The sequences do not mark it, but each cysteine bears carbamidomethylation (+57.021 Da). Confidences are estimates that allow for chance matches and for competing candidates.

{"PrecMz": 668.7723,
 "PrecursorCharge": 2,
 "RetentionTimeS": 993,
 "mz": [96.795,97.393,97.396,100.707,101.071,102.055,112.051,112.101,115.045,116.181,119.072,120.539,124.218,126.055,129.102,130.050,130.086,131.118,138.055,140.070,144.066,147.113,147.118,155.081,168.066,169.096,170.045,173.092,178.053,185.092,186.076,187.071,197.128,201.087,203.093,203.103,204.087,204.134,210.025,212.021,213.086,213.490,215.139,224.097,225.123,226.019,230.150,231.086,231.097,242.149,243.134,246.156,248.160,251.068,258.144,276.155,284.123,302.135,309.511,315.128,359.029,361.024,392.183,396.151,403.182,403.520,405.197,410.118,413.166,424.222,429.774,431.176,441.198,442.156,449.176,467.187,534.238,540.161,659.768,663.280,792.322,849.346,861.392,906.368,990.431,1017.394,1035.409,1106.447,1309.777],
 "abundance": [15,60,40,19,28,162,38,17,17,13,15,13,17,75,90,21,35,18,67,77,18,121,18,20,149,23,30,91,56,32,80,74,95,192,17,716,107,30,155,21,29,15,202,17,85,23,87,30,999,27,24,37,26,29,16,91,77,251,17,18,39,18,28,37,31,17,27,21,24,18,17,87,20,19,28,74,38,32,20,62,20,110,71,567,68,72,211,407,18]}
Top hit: TEAEGGEEEEEK
How sure: secure
Lower-ranked matches: none in contention
Mods: none
Theoretical neutral mass: 1335.5314 Da
From protein: Translocon-associated protein subunit alpha (PLOB_00019486, A0ABN8REF3)
Residues: 89-100
Neutral mass: 1335.530 Da
Order not shown by the fragments: T1-E2
Interpreted peaks:
147.113 → y1
276.155 → y2
405.197 → y3
534.238 → y4
663.280 → y5
792.322 → y6
849.346 → y7
906.368 → y8
1035.409 → y9
1106.447 → y10
231.097 → b2
302.135 → b3
431.176 → b4
129.102 → y1-H2O
130.086 → y1-NH3
258.144 → y2-H2O
1017.394 → y9-H2O
213.086 → b2-H2O
284.123 → b3-H2O
413.166 → b4-H2O
203.103 → a2
403.182 → a4
659.768 → parent-H2O²⁺
173.092 → internal EA-CO
187.071 → internal EG
201.087 → internal EA
315.128 → internal AEGG
102.055 → immonium E

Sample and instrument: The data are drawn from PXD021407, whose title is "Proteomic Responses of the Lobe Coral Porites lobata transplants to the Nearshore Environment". The sample under study is from Porites lobata. Digest: trypsin. Spectra from Q Exactive, fragmentation method HCD.